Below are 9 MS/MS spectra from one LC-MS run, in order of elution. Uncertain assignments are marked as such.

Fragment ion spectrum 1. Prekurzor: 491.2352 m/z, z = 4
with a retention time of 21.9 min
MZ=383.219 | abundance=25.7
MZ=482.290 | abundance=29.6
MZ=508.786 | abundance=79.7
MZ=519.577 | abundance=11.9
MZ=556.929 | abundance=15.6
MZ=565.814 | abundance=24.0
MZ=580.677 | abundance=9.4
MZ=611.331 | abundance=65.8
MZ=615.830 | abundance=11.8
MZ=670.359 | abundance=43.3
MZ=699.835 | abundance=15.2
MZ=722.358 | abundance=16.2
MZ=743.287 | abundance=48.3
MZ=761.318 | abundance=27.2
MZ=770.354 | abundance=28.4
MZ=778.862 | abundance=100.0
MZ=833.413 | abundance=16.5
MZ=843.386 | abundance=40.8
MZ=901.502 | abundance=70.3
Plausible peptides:
#1 YLEGTSRDDWQEVHAR (prob. 0.90)
Elemental formula: C84H124N26O29; Precursor error: +4.6 ppm; Bond coverage: 6 of 15; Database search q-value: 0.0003
Peak assignments:
mz,ion
383.219,y3
482.290,y4
611.331,y5
699.835,y11^2
778.862,y13^2
519.577,y13^3
843.386,y14^2
722.358,y6-NH3
770.354,y13-NH3^2

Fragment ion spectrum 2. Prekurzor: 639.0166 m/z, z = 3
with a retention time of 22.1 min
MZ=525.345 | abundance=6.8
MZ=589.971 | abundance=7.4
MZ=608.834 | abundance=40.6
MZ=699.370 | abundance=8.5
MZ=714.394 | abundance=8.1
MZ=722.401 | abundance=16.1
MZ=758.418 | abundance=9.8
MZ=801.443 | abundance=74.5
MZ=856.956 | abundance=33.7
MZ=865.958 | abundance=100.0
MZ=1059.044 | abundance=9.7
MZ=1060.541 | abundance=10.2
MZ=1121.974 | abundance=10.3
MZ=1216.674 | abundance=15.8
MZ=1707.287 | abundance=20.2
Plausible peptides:
#1 ALESANLGGDKLNTIDKR (prob. 0.60)
Peak assignments:
mz,ion
1216.674,y11
608.834,y11^2
722.401,y13^2
801.443,y15^2
865.958,y16^2
699.370,b7
856.956,y16-H2O^2

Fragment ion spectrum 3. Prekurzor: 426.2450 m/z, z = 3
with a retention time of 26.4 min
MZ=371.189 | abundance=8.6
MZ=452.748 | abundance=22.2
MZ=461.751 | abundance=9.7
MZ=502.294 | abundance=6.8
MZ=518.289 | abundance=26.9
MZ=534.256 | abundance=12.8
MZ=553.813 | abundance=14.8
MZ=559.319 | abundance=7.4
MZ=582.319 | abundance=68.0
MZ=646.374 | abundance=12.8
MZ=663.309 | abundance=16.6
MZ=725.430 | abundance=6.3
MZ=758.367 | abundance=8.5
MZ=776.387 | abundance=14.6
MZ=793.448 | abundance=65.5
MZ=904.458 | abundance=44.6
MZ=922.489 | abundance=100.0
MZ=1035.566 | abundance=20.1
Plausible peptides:
#1 IGAIEFEKEIK (prob. 0.99)
Elemental formula: C59H97N13O18; Precursor error: +4.5 ppm; Bond coverage: 6 of 10; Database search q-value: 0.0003
Peak assignments:
mz,ion
646.374,y5
793.448,y6
922.489,y7
461.751,y7^2
1035.566,y8
518.289,y8^2
553.813,y9^2
582.319,y10^2
452.748,y7-H2O^2
534.256,int EFEK

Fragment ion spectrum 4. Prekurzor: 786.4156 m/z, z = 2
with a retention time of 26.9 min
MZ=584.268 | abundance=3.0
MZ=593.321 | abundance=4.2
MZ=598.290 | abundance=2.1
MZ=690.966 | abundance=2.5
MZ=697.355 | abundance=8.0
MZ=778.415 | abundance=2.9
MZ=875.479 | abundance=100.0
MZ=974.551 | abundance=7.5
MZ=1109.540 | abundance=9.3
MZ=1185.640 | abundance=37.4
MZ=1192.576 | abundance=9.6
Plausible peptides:
#1 LTGDPNVPAGQVTFR (prob. 0.90)
Elemental formula: C69H110N20O22; Precursor error: +4.0 ppm; Bond coverage: 4 of 14; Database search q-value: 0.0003
Peak assignments:
mz,ion
778.415,y7
875.479,y8
974.551,y9
1185.640,y11
593.321,y11^2
598.290,b6
697.355,b7

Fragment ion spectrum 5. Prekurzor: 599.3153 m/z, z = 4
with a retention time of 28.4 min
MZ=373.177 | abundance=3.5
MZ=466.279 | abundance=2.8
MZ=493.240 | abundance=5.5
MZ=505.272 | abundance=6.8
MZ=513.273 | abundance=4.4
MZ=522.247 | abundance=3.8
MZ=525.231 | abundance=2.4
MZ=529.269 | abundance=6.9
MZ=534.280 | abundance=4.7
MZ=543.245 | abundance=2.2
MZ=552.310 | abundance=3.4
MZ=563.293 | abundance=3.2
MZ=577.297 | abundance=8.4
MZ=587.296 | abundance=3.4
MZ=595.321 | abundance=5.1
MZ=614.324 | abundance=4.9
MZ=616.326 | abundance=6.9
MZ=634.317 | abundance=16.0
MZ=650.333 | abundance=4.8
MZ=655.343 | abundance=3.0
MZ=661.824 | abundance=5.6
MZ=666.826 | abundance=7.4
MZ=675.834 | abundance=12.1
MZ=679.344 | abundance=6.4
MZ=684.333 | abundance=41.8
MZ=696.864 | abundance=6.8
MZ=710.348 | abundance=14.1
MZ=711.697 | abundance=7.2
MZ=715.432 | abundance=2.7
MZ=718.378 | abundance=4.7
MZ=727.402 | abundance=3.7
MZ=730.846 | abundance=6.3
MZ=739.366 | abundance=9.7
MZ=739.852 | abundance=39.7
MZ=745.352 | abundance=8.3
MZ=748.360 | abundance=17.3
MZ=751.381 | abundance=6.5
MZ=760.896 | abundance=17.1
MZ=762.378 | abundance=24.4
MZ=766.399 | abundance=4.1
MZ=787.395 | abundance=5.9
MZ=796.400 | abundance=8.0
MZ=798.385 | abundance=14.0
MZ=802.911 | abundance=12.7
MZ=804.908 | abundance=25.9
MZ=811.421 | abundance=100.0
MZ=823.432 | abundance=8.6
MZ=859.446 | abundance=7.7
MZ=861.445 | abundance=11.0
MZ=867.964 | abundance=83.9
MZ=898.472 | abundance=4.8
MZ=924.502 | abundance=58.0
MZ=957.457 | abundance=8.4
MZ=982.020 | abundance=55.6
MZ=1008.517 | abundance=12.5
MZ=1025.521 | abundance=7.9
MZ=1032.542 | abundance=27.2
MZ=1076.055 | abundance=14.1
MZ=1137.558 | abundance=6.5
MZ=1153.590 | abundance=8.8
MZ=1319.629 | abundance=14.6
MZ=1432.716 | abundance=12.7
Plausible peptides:
#1 VGSSTDLITQRVEFVQESDKR (prob. 0.99)
Elemental formula: C101H168N30O37; Precursor error: +5.6 ppm; Bond coverage: 14 of 20; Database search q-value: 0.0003
Peak assignments:
mz,ion
505.272,y4
634.317,y5
762.378,y6
861.445,y7
1008.517,y8
1137.558,y9
696.864,y11^2
760.896,y12^2
811.421,y13^2
867.964,y14^2
924.502,y15^2
982.020,y16^2
1032.542,y17^2
1076.055,y18^2
745.352,y6-NH3
373.177,y6-NH3^2
802.911,y13-NH3^2
859.446,y14-NH3^2

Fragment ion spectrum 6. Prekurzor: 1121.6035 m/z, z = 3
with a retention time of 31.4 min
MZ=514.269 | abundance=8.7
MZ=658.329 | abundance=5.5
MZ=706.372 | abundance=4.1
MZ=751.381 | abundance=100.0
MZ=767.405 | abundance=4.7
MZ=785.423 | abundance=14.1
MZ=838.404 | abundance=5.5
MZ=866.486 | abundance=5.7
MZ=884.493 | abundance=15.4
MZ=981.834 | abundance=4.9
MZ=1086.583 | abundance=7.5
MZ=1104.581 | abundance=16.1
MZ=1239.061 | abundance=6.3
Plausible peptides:
#1 M(ox)PVNHRFTFSYRLLFLIFLLSFETAQR (prob. 0.60)
Peak assignments:
mz,ion
838.404,y7
751.381,b6

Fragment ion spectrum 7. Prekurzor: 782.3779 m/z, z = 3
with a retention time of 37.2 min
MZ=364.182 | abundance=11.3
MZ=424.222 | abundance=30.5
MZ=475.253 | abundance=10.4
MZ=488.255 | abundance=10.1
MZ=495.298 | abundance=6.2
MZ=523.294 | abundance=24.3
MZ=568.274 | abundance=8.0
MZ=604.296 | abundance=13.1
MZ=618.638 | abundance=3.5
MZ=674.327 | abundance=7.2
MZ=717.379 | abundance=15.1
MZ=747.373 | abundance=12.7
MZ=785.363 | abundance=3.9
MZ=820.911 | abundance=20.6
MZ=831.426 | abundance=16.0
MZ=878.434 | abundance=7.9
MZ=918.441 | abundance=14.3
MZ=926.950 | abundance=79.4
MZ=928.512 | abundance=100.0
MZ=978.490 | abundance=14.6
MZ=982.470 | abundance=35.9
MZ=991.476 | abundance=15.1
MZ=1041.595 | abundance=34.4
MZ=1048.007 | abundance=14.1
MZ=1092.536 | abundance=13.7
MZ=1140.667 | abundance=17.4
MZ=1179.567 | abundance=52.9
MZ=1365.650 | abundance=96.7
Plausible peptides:
#1 SYIEPDFKWSNFNLEEQAK (prob. 0.99)
Elemental formula: C108H153N25O34; Precursor error: +4.6 ppm; Bond coverage: 13 of 18; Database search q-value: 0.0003
Peak assignments:
mz,ion
475.253,y4
604.296,y5
717.379,y6
831.426,y7
978.490,y8
1092.536,y9
1179.567,y10
1365.650,y11
747.373,y12^2
820.911,y13^2
926.950,y15^2
991.476,y16^2
1048.007,y17^2
674.327,y11-H2O^2
918.441,y15-NH3^2
982.470,y16-H2O^2
488.255,int PDFK

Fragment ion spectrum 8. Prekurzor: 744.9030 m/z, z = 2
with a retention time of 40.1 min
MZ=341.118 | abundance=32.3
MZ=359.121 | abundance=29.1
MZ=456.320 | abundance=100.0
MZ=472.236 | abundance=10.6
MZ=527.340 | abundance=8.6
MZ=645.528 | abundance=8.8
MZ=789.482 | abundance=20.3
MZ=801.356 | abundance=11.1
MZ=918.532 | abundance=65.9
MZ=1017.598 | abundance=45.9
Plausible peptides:
#1 ENDLVESFVPLVK (prob. 0.90)
Elemental formula: C68H109N15O22; Precursor error: +2.9 ppm; Bond coverage: 5 of 12; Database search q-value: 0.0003
Peak assignments:
mz,ion
456.320,y4
789.482,y7
918.532,y8
1017.598,y9
359.121,b3

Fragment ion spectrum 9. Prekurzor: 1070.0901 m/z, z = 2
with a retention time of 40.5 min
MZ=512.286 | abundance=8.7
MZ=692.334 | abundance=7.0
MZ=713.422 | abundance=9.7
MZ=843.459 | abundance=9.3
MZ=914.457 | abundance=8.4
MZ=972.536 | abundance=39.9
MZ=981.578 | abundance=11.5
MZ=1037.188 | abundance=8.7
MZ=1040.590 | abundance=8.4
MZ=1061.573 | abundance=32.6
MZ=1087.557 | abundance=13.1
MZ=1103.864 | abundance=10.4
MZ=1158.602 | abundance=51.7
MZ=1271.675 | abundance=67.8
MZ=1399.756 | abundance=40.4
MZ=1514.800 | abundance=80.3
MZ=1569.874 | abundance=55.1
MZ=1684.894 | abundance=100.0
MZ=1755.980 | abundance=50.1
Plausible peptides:
#1 AALQAGIDKLADC(cam)VGLTLGPR (prob. 0.90)
Elemental formula: C92H159N27O29S; Precursor error: +6.5 ppm; Bond coverage: 9 of 20; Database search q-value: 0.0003
Peak assignments:
mz,ion
713.422,y7
972.536,y9
1087.557,y10
1158.602,y11
1271.675,y12
1399.756,y13
1514.800,y14
1684.894,y16
512.286,b6
981.578,b10
1061.573,precursor-NH3^2

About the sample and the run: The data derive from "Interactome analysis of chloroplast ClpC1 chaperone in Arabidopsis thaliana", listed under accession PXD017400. The specimen is from Arabidopsis thaliana. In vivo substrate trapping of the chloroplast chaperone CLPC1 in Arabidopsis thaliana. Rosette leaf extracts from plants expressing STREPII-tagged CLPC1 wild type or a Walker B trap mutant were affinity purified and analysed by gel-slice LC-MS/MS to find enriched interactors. Recorded for this sample: material: rosette leaf, StrepTactin affinity eluate. The peptides result from digestion with trypsin. Recorded on Q Exactive.